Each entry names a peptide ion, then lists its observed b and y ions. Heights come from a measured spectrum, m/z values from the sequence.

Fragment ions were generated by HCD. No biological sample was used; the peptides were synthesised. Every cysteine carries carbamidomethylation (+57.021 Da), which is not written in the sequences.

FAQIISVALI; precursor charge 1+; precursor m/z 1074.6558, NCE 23
830.48: 100% <b8>
943.56: 73% <b9>
573.34: 44% <b5>
460.26: 28% <b4>
759.44: 26% <b7>
660.37: 22% <b6>
347.17: 10% <b3>
615.41: 7% <y6>
502.32: 3% <y5>
856.55: 3% <y8>
316.22: 2% <y3>

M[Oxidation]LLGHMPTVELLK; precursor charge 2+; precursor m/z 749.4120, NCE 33
799.49: 100% <y7>
147.11: 57% <y1>
1124.61: 53% <y10>
1125.54: 50% <b10>
260.20: 50% <y2>
261.13: 46% <b2>
930.53: 44% <y8>
374.21: 42% <b3>
699.33: 40% <b6>
568.29: 27% <b5>
619.35: 27% <y11 2+>
563.28: 26% <b10 2+>
1238.63: 25% <b11>
373.28: 24% <y3>
1067.59: 21% <y9>
1237.70: 19% <y11>
534.30: 18% <y9 2+>
562.81: 15% <y10 2+>
502.32: 15% <y4>
996.50: 13% <b9>
897.43: 10% <b8>
675.89: 9% <y12 2+>
498.75: 8% <b9 2+>
449.22: 5% <b8 2+>
1351.71: 5% <b12>
431.23: 5% <b4>
601.39: 4% <y5>
702.44: 3% <y6>

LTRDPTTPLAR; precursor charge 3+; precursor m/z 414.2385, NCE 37
456.29: 100% <y4>
486.27: 42% <b4>
175.12: 40% <y1>
359.24: 37% <y3>
228.65: 22% <y4 2+>
246.16: 20% <y2>
557.34: 13% <y5>
684.37: 11% <b6>
243.64: 10% <b4 2+>
371.24: 6% <b3>
583.32: 5% <b5>
564.31: 5% <y10 2+>
755.44: 4% <y7>
215.14: 3% <b2>
186.12: 3% <b3 2+>
292.16: 2% <b5 2+>
658.39: 2% <y6>
533.80: 2% <b10 2+>
785.42: 2% <b7>
513.79: 1% <y9 2+>

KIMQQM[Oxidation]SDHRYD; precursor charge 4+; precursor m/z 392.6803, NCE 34
590.27: 100% <y4>
242.19: 54% <b2>
295.64: 53% <y4 2+>
396.67: 52% <y6 2+>
453.21: 52% <y3>
134.04: 46% <y1>
470.18: 32% <y7 2+>
373.23: 32% <b3>
501.29: 24% <b4>
353.15: 24% <y5 2+>
297.11: 19% <y2>
792.33: 18% <y6>
705.30: 15% <y5>
636.30: 12% <b10 2+>
534.21: 8% <y8 2+>

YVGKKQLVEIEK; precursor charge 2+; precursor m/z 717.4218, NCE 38
147.11: 100% <y1>
276.16: 87% <y2>
263.14: 59% <b2>
389.24: 55% <y3>
518.28: 52% <y4>
986.59: 48% <y8>
617.35: 36% <y5>
858.49: 35% <y7>
1171.70: 33% <y10>
730.43: 29% <y6>
586.36: 27% <y10 2+>
1045.60: 23% <b9>
817.49: 22% <b7>
704.41: 22% <b6>
635.89: 15% <y11 2+>
916.56: 14% <b8>
576.35: 13% <b5>
320.16: 12% <b3>
557.85: 10% <y9 2+>
448.26: 8% <b4>
493.80: 7% <y8 2+>
523.31: 7% <b9 2+>
1158.69: 6% <b10>
1114.68: 5% <y9>
458.78: 4% <b8 2+>

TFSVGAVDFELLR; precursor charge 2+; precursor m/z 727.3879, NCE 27
1019.55: 100% <y9>
1205.65: 23% <y11>
249.12: 21% <b2>
336.16: 19% <b3>
792.43: 17% <y6>
891.49: 16% <y7>
962.53: 11% <y8>
1118.62: 11% <y10>
677.40: 8% <y5>
175.12: 5% <y1>
401.29: 4% <y3>
435.22: 3% <b4>
530.33: 3% <y4>

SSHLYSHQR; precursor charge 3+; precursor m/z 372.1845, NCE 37
175.12: 100% <y1>
527.27: 32% <y4>
303.18: 32% <y2>
690.33: 23% <y5>
440.24: 12% <y3>
803.42: 11% <y6>
345.67: 8% <y5 2+>
264.14: 8% <y4 2+>

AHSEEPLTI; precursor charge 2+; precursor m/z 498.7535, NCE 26
233.15: 100% <y2>
764.36: 97% <b7>
554.22: 58% <b5>
132.10: 56% <y1>
433.21: 38% <b8 2+>
865.41: 33% <b8>
326.14: 27% <b6 2+>
651.27: 20% <b6>
209.10: 11% <b2>